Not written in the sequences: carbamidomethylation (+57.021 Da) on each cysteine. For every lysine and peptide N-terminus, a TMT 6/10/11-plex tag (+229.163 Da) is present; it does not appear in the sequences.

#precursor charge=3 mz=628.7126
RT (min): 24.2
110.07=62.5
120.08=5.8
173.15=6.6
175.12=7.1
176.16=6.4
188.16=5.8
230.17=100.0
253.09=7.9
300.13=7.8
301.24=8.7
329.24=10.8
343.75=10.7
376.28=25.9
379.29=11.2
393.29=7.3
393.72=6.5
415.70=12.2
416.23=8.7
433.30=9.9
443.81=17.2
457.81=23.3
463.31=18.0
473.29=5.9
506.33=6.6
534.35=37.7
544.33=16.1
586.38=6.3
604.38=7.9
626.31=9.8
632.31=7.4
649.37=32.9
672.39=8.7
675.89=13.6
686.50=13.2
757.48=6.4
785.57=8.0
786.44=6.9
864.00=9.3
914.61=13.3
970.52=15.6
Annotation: 376.28: y1 +K; 463.31: y2 +S; 534.35: y3 +A; 649.37: y4 +D; 786.44: y5 +H; 393.72: y5++; 970.52: y7 +PS; 329.24: b1 +V; 686.50: b2 +K; 343.75: b2++; 785.57: b3 +V; 393.29: b3++; 914.61: b4 +E; 457.81: b4++; 506.33: b5++ +P; 675.89: b8++ +SHD; 301.24: a1; 253.09: internal-HD; 586.38: internal-KVE; 110.07: imm. H; 230.17: tag ion
Best candidate: VKVEPSHDASK - very high
PTMs: only the fixed ones; Molecular formula: C75[13C]12H145N18[15N]3O24; Theoretical neutral mass: 1883.1085 Da; Precursor error: +4.0 ppm; Matched intensity: 72%; Cleavages seen: 10 of 10; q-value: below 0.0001; Observed mass: 1883.116 Da; Residues whose order the peaks leave open: none

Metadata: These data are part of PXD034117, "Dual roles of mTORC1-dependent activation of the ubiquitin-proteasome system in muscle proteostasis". Taxonomy: Mus musculus. Gastrocnemius or tibialis anterior lysed in SDC, trypsin digested, TMT 10-plex labeled, high-pH fractionated into 12 fractions; nanoLC (EASY-nLC 1000, C18, 90 min gradient) on Q Exactive HF, HCD. Sample conditions: material: skeletal muscle. For digestion, trypsin was used. The instrument in this experiment was Q Exactive HF.